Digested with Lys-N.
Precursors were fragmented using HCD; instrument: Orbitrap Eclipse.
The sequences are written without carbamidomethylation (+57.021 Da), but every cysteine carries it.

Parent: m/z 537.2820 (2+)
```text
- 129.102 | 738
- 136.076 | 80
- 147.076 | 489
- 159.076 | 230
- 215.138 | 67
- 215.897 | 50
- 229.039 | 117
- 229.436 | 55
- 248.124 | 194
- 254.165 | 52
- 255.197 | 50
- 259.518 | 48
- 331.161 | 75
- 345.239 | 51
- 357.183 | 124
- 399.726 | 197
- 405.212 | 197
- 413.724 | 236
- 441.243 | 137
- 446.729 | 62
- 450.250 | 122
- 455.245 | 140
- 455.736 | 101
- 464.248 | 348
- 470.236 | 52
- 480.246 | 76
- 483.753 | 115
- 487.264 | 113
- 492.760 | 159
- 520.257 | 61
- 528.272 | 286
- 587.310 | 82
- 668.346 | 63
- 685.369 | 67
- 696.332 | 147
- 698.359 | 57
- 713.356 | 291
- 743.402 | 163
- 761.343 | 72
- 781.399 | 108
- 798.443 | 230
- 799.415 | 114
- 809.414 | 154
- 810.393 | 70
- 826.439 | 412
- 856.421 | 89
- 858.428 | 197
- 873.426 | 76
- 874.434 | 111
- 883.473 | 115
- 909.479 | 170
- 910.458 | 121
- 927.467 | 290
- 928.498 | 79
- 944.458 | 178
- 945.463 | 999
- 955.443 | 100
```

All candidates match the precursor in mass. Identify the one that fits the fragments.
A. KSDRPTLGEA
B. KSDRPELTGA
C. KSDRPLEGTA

Candidate B: KSDRPELTGA.

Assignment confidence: 99%
What each peak is:
- 147.076: y2
- 159.076: int(TG)
- 215.138: int(LT)
- 248.124: y3
- 331.161: b3
- 357.183: b6²⁺
- 405.212: b7-NH3²⁺
- 413.724: b7²⁺
- 455.245: b8-H2O²⁺
- 455.736: b8-NH3²⁺
- 464.248: b8²⁺
- 470.236: b4-NH3
- 483.753: b9-H2O²⁺
- 487.264: b4
- 492.760: b9²⁺
- 528.272: precursor-H2O²⁺
- 587.310: y6
- 696.332: b6-NH3
- 713.356: b6
- 743.402: y7
- 798.443: a7
- 809.414: b7-NH3
- 826.439: b7
- 858.428: y8
- 909.479: b8-H2O
- 910.458: b8-NH3
- 945.463: y9